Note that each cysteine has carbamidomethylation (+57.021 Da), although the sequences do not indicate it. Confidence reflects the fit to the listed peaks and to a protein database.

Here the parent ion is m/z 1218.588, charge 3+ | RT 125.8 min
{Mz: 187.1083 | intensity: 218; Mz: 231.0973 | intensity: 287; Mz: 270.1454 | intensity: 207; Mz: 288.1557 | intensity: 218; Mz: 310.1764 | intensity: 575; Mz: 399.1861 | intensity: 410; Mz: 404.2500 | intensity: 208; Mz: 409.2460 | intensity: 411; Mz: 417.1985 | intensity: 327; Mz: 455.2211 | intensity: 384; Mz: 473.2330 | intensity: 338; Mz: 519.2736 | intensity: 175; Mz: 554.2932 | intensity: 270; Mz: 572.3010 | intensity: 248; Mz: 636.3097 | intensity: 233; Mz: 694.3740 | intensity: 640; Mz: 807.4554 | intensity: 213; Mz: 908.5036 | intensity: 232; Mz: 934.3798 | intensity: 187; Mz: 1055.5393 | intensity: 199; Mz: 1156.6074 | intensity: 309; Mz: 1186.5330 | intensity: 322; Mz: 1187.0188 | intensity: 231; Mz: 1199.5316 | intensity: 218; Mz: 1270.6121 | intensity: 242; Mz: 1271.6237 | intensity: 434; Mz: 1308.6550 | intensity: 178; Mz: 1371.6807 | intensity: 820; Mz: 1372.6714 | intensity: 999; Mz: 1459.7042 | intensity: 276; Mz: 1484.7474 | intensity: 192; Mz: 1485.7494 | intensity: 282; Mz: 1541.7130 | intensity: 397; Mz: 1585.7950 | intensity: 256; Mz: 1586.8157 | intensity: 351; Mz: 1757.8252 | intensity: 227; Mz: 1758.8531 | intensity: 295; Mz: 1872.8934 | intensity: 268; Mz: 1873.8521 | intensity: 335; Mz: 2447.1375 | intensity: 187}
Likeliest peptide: AAATSAVPAPNQQPEVFCNQIFINNEWHDAVSK - tentative
Fragment ions: 404.2500 -> y(4); 455.2211 -> b(6)-H2O; 473.2330 -> b(6); 519.2736 -> y(5); 554.2932 -> b(7)-H2O; 572.3010 -> b(7); 636.3097 -> int. PAPNQQ; 1199.5316 -> y(10); 1459.7042 -> y(12); 1541.7130 -> y(26)++; 2447.1375 -> y(20)

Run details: Species sampled: Rattus norvegicus. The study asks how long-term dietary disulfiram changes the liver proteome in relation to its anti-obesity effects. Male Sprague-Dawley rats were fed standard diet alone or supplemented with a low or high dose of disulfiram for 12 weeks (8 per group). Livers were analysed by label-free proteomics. The sample: strain: Sprague-Dawley; material: liver; treatment: disulfiram; dose: 100 mg/kg body weight; medium: standard diet; time: 12 weeks. Enzyme used for proteolysis: trypsin. Recorded with HCD fragmentation (instrument: Q Exactive).